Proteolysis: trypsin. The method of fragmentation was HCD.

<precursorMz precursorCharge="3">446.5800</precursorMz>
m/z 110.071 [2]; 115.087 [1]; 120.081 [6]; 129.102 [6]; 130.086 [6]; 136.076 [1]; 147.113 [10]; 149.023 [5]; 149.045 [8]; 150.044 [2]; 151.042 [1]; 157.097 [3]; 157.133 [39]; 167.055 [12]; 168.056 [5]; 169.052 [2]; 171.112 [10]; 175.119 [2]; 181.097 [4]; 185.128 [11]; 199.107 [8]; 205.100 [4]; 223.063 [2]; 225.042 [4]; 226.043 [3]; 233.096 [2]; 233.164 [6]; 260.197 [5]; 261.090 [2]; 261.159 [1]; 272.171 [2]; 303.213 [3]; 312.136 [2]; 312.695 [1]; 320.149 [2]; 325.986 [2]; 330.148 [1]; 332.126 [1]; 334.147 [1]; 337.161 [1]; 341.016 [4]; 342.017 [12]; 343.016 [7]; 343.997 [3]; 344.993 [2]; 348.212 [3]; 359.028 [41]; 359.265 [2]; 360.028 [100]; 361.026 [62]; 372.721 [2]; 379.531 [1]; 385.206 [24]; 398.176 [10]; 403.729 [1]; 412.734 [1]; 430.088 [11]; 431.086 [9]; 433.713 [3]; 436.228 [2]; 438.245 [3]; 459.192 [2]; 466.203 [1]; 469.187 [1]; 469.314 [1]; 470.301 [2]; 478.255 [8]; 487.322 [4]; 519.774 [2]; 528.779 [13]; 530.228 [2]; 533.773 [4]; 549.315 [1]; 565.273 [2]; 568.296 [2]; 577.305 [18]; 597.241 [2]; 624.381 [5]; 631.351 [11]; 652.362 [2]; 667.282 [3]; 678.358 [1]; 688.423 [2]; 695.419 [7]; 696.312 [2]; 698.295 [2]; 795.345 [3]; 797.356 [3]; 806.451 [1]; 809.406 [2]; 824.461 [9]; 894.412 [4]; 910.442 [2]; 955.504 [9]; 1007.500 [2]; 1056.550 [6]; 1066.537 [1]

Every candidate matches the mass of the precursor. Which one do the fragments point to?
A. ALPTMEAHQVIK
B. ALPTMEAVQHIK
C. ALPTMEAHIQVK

Which one? A, ALPTMEAHQVIK. For the b and y ions, the match counts are 16 for A, 14 for B and 14 for C.

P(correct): 99%
Peak annotations:
  147.113 y1
  260.197 y2
  359.265 y3
  487.322 y4
  624.381 y5
  312.695 y5++
  695.419 y6
  348.212 y6++
  824.461 y7
  412.734 y7++
  955.504 y8
  478.255 y8++
  1056.550 y9
  528.779 y9++
  577.305 y10++
  385.206 y10+++
  185.128 b2
  129.102 y1-H2O
  130.086 y1-NH3
  469.314 y4-H2O
  470.301 y4-NH3
  806.451 y7-H2O
  403.729 y7-H2O++
  519.774 y9-H2O++
  568.296 y10-H2O++
  157.133 a2
  312.136 int. PTM-H2O
  330.148 int. PTM
  332.126 int. MEA
  337.161 int. AHQ
  436.228 int. AHQV
  459.192 int. PTME
  466.203 int. EAHQ
  469.187 int. MEAH
  530.228 int. PTMEA
  667.282 int. PTMEAH
  110.071 H immonium